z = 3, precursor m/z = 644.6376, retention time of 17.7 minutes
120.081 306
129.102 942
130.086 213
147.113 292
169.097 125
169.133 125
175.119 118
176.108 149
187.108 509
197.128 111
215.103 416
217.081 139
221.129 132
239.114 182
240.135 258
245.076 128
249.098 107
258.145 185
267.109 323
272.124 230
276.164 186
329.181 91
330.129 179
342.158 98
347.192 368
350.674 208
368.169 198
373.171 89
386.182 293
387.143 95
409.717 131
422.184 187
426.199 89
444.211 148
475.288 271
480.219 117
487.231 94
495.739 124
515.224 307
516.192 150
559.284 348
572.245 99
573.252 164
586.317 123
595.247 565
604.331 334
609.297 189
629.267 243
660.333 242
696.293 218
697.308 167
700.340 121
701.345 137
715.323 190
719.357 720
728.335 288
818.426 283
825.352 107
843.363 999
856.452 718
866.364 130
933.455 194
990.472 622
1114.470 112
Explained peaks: 120.08 Imm-F, 129.10 y1-H2O, 130.09 y1-NH3, 147.11 y1, 187.11 int VD-CO, 215.10 int VD, 217.08 int DE-CO, 221.13 a2, 239.11 int TH, 245.08 int DE, 249.10 int HE-H2O, 258.15 y2-H2O, 267.11 int HE, 272.12 int GVD, 329.18 y3-H2O, 330.13 int DVD, 347.19 y3, 368.17 b3-H2O, 373.17 int DEK, 386.18 b3, 409.72 y7^2, 422.18 b8^2, 444.21 int DEKA, 475.29 y4, 487.23 y9-NH3^2, 495.74 y9^2, 515.22 b4, 572.25 b5, 586.32 y5-H2O, 604.33 y5, 629.27 b6, 700.34 y14-H2O^2, 701.35 y6-H2O, 719.36 y6, 728.34 b7, 818.43 y7, 825.35 b8-H2O, 843.36 b8, 933.46 y8, 990.47 y9, 1114.47 b11
Candidate peptides:
1) FTHEGGVDVGDVDEKAEK [near certain, 99%]
Modified residues: none
Elemental formula: C82H126N22O32
Theoretical neutral mass: 1930.8908 Da
Error: +0.1 ppm
Matched intensity: 70%
Bond coverage: 14 of 17
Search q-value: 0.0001
Protein match: ATP citrate synthase (AA0117_g249, A0A177DSJ7)
Precursor neutral mass: 1930.891 Da
Specificity: one end was not made by the enzyme
Residues the ladder does not order: F1-H3, A16-E17

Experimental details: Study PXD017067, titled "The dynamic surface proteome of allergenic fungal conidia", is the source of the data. Recorded for this sample: organism: Alternaria alternata; material: resting conidia. The digesting enzyme was trypsin. Analysis was carried out on Q Exactive.